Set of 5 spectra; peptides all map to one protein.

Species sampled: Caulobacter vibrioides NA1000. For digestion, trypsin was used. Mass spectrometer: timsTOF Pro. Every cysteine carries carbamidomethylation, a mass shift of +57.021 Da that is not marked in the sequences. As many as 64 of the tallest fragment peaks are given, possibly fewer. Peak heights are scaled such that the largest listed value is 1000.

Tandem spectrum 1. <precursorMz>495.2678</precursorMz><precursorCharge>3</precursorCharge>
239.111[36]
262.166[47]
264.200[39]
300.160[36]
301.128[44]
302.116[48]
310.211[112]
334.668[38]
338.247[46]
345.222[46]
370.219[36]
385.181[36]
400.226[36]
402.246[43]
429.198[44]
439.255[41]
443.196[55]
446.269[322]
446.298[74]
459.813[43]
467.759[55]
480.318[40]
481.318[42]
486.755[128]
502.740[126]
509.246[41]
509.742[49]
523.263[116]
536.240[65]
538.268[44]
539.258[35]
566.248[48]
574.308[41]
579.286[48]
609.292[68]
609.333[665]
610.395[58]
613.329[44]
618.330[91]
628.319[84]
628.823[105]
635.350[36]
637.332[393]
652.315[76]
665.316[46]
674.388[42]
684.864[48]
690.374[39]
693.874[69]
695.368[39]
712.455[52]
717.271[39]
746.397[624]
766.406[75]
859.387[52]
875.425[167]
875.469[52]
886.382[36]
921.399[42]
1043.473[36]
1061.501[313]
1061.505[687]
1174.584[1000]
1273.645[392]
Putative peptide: PLVIGEEHYTVAR - 99%
Peak annotations:
301.128 → int HY
310.211 → b3
345.222 → y3
429.198 → int IGEE
446.269 → y4
480.318 → b5
502.740 → y8 2+
579.286 → y10-NH3 2+
609.333 → y5
628.319 → y11-H2O 2+
628.823 → y11-NH3 2+
637.332 → y11 2+
684.864 → y12-H2O 2+
693.874 → y12 2+
746.397 → y6
875.425 → y7
875.469 → b8
1043.473 → y9-H2O
1061.501 → y9
1174.584 → y10
1273.645 → y11

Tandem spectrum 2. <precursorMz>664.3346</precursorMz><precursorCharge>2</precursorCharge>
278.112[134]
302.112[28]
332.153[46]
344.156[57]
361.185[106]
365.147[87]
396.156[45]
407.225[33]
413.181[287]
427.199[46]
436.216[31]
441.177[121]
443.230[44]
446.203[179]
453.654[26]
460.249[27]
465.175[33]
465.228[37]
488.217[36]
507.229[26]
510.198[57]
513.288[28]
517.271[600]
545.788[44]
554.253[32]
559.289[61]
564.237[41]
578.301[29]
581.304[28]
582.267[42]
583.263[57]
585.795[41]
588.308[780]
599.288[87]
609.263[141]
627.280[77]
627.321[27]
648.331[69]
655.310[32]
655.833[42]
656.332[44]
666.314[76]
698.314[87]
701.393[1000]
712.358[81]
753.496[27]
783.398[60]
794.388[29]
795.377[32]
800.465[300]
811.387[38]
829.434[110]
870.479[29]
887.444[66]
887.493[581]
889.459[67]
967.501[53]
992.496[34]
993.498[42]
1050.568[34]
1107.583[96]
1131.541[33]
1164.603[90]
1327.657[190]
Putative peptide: YGGYSVLAGVGER - 99%
Peak annotations:
278.112 → b3
344.156 → y3-NH3
361.185 → y3
365.147 → int GGYS
413.181 → a4
441.177 → b4
443.230 → y4-NH3
460.249 → y4
510.198 → b5-H2O
517.271 → y5
545.788 → y11-NH3 2+
588.308 → y6
609.263 → b6-H2O
627.280 → b6
655.833 → p-NH3 2+
656.332 → p-NH3 2+ isotope
701.393 → y7
800.465 → y8
811.387 → b8
870.479 → y9-NH3
887.493 → y9
967.501 → b10
1050.568 → y10
1107.583 → y11
1164.603 → y12
1327.657 → p

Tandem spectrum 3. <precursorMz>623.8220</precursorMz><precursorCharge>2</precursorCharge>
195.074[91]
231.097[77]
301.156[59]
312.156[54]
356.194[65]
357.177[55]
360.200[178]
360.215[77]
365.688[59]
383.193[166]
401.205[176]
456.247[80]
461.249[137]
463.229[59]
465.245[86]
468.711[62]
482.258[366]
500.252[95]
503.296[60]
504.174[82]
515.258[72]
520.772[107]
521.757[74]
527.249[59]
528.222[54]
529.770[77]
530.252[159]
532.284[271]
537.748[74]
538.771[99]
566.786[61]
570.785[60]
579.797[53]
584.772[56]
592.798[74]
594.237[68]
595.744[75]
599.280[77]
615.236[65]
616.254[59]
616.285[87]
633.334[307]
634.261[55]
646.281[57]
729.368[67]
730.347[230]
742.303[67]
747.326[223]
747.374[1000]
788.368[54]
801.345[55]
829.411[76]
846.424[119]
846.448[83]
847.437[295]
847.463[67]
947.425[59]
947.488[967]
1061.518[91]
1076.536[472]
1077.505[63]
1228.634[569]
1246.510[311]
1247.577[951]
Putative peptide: AVETVNTATGQR - 99%
Peak annotations:
231.097 → int ET
360.200 → y3
383.193 → b4-H2O
401.205 → b4
461.249 → y4
465.245 → y9-H2O 2+
482.258 → b5-H2O
515.258 → y5-NH3
529.770 → y10-H2O 2+
530.252 → y10-NH3 2+
532.284 → y5
538.771 → y10 2+
579.797 → y11-NH3 2+
633.334 → y6
729.368 → y7-H2O
730.347 → y7-NH3
747.374 → y7
829.411 → y8-NH3
846.448 → y8
947.488 → y9
1076.536 → y10

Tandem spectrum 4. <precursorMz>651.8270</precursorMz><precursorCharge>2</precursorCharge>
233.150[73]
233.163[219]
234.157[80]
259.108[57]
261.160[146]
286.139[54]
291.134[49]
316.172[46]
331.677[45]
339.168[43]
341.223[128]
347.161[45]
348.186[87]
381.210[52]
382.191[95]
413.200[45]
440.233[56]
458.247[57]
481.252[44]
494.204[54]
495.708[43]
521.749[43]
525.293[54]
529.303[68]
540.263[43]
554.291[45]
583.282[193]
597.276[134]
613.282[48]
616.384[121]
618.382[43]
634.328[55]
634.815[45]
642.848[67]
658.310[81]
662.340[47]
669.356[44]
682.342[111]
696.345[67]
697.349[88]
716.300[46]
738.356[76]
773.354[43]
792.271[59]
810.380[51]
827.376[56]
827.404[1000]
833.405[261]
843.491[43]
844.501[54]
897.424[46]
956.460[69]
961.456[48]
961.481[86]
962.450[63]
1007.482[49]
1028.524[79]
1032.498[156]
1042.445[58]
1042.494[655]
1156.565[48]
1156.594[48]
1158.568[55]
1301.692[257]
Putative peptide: FLSQPFHVAEQ - 99%
Peak annotations:
233.163 → a2
261.160 → b2
348.186 → b3
481.252 → int PFHV
521.749 → y9 2+
583.282 → y5
810.380 → y7-NH3
827.404 → y7
1042.494 → y9
1156.565 → b10

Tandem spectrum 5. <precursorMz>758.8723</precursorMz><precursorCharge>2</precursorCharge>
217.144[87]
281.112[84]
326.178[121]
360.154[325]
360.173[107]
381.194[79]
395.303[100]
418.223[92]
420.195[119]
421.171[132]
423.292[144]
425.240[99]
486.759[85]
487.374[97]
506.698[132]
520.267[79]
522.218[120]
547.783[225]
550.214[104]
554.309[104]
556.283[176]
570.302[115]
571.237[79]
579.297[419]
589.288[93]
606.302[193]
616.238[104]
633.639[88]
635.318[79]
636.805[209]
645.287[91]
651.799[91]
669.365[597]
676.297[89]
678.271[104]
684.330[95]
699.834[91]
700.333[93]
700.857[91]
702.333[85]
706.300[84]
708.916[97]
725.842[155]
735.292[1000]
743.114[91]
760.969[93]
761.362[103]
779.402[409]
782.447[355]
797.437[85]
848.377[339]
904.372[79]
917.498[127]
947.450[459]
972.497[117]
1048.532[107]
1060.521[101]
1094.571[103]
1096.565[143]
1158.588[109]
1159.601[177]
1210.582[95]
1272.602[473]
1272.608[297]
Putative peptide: IMDPLVIGEEHYT - 99%
Peak annotations:
360.154 → b3
420.195 → y3
425.240 → int DPLV
570.302 → b5
579.297 → y10 2+
636.805 → y11 2+
669.365 → b6
678.271 → y5
702.333 → y12 2+
735.292 → y6
782.447 → b7
848.377 → y7
947.450 → y8
1060.521 → y9
1272.608 → y11

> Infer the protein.
ATP synthase subunit beta (atpD, Q9A2V9).

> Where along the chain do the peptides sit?
AVETVNTATGQR (89-100), YGGYSVLAGVGER (233-245), IMDPLVIGEEHYT (419-431), PLVIGEEHYTVAR (422-434), FLSQPFHVAEQ (475-485).

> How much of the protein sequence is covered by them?
52 of its 539 residues (10%).